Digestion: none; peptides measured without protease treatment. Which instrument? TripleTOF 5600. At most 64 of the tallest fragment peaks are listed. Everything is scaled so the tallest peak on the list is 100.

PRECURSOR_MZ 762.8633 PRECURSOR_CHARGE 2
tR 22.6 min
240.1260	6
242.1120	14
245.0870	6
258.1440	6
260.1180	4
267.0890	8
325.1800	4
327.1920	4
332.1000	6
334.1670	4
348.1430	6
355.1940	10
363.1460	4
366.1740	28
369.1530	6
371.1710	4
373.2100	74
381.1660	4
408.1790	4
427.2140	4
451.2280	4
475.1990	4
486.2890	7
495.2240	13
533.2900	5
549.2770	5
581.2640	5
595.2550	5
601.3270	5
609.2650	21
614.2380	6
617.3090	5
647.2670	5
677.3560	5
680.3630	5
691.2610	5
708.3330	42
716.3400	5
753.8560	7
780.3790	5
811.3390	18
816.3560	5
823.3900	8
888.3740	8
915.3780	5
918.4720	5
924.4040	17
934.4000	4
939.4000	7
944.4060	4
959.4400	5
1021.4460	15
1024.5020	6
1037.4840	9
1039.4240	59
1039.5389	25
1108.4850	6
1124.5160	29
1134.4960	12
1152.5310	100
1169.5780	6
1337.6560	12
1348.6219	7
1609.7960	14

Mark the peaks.
242.1120 = internal PGS | 258.1440 = y3-H2O | 355.1940 = y4-H2O | 366.1740 = b3 | 373.2100 = y4 | 427.2140 = internal TDLP | 486.2890 = y5 | 495.2240 = b4 | 581.2640 = a5 | 601.3270 = y6 | 609.2650 = b5 | 708.3330 = b6 | 753.8560 = parent-H2O^2+ | 823.3900 = b7 | 924.4040 = b8 | 1021.4460 = b9-H2O | 1039.4240 = b9 | 1124.5160 = a10 | 1134.4960 = b10-H2O | 1152.5310 = b10

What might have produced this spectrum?
DIHENVDTDLPGSL
Match confidence: confident

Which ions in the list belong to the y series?
y4, y5 and y6.

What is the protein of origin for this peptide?
Jupiter microtubule associated homolog 1 (JPT1, Q9UK76), residues 103 to 116.